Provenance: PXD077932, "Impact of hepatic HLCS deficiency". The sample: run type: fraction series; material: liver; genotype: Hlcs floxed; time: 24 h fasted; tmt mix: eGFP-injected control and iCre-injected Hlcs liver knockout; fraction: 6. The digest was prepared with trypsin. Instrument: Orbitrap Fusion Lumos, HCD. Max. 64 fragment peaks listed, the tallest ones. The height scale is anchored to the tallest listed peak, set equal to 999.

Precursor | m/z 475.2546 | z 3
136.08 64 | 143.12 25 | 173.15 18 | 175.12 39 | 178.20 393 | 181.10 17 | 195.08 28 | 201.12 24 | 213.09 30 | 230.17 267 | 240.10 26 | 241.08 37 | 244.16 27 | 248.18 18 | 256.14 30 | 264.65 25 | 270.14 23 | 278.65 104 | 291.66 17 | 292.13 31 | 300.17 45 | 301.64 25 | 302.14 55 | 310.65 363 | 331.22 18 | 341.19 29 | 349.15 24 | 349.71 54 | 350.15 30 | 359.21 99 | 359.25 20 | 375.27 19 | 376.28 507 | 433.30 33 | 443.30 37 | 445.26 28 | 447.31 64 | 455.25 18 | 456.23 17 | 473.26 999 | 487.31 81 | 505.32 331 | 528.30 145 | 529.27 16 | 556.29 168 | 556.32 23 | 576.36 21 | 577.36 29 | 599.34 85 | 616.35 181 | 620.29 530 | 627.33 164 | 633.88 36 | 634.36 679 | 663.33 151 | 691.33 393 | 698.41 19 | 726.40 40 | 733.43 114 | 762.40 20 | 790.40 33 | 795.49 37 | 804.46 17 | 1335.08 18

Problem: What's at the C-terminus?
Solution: The residue is lysine (K).

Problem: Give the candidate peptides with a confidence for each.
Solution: [TMT6plex]-ENM[Oxidation]AVEEK[TMT6plex], probability 0.99

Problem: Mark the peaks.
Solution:
376.28 y1
505.32 y2
634.36 y3
733.43 y4
804.46 y5
359.21 b1
473.26 b2
620.29 b3
691.33 b4
790.40 b5
359.25 y1-NH3
487.31 y2-H2O
244.16 y2-H2O(2+)
616.35 y3-H2O
455.25 b2-H2O
456.23 b2-NH3
556.29 b3-CH4SO
627.33 b4-CH4SO
726.40 b5-CH4SO
331.22 a1
445.26 a2
663.33 a4
762.40 a5
230.17 tag ion